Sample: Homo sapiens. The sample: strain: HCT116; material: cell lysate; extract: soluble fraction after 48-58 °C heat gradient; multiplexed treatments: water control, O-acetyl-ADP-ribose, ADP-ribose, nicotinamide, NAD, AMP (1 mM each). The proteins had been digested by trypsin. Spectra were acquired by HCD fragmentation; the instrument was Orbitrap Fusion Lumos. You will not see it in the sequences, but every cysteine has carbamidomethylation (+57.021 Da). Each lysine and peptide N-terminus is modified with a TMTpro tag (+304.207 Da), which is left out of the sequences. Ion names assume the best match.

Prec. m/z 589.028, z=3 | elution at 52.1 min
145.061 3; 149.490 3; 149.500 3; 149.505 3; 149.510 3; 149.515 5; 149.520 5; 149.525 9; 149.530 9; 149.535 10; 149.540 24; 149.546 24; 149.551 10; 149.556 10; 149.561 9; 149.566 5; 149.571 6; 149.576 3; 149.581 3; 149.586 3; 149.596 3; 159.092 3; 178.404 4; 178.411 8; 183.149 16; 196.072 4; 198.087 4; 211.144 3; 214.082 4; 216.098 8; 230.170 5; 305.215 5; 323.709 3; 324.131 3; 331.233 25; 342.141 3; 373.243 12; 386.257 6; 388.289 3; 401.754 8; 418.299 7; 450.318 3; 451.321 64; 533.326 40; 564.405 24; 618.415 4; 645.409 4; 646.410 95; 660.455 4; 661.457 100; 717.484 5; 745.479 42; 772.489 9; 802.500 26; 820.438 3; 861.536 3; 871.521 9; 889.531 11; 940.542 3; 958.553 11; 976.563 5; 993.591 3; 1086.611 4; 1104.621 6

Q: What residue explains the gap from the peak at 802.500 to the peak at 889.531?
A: Between the peaks lies a gap of 87.031, matching serine (S), for which the residue mass is 87.032.

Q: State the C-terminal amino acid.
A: The residue is lysine (K).

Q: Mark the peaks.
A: 145.061 internal-GS, 183.149 internal-PI-28, 198.087 internal-SQ-18, 211.144 internal-PI, 216.098 internal-SQ, 305.215 whole tag, 331.233 y3^2+, 418.299 b1, 451.321 y1, 533.326 b2, 564.405 y2, 618.415 a3, 646.410 b3, 661.457 y3, 717.484 a4, 745.479 b4, 772.489 y4-17, 802.500 b5, 861.536 a6, 871.521 b6-18, 889.531 b6, 958.553 b7-18, 976.563 b7, 1086.611 b8-18, 1104.621 b8

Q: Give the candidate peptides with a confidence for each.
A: LDLVGSSQPIK
How sure: 99%

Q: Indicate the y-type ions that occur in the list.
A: y1, y2 and y3.

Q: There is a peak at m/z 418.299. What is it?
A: The peak at m/z 418.299 belongs to b1, i.e. the first residue (L), charge 1+.

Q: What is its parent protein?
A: Ubiquitin carboxyl-terminal hydrolase 24 (USP24, Q9UPU5), residues 1346 to 1356.